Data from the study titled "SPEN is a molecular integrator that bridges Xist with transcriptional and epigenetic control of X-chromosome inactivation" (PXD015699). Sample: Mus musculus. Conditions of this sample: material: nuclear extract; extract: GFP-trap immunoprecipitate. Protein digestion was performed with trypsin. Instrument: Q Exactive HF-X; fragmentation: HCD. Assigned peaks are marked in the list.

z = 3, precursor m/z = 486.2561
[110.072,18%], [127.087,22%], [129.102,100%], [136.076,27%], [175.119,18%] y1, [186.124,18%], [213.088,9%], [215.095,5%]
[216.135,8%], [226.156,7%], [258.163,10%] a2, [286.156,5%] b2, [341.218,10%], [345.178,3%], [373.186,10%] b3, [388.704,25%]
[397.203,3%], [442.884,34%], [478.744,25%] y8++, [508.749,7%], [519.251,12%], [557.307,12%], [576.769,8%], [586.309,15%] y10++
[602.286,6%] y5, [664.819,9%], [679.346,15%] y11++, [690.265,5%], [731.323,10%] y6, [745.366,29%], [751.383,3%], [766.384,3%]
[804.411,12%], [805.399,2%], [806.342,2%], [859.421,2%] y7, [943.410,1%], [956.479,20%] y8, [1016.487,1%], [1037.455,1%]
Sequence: VWSKPKEEPNSR, firm, 99%
Mods: none | Chemical formula: C64H101N19O20 | Calculated mass: 1455.7470 Da | Error: -0.4 ppm | Source protein: G-protein coupled receptor-associated sorting protein 1 (Gprasp1, Q5U4C1) | Species: Mus musculus | Order taken from the database: E8-S11